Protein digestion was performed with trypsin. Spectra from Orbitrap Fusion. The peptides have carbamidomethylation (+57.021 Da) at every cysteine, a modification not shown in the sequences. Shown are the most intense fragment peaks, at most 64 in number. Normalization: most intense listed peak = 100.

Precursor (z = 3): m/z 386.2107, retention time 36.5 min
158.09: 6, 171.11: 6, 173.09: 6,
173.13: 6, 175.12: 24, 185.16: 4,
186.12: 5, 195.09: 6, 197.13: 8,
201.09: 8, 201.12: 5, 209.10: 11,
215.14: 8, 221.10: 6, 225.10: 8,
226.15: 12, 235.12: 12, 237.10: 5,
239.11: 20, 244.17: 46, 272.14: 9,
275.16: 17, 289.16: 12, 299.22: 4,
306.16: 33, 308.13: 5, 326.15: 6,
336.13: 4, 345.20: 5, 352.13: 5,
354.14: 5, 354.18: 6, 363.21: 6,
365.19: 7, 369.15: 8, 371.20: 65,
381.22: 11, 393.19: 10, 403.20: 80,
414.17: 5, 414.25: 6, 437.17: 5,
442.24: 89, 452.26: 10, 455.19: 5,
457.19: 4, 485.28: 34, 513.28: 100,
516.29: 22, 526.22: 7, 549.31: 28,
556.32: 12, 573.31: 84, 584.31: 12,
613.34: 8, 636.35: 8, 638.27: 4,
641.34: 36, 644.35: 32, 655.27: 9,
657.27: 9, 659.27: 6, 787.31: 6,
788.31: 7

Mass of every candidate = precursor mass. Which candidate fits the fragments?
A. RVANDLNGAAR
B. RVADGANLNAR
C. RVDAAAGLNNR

The answer is C.

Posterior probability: 99%
Ion assignments: 158.09: y1-NH3, 171.11: int(GL), 175.12: y1, 272.14: y2-NH3, 289.16: y2, 354.18: b3-NH3, 371.20: b3, 403.20: y3, 414.25: a4, 442.24: b4, 485.28: a5, 513.28: b5, 516.29: y4, 556.32: a6, 573.31: y5, 584.31: b6, 613.34: a7, 641.34: b7, 644.35: y6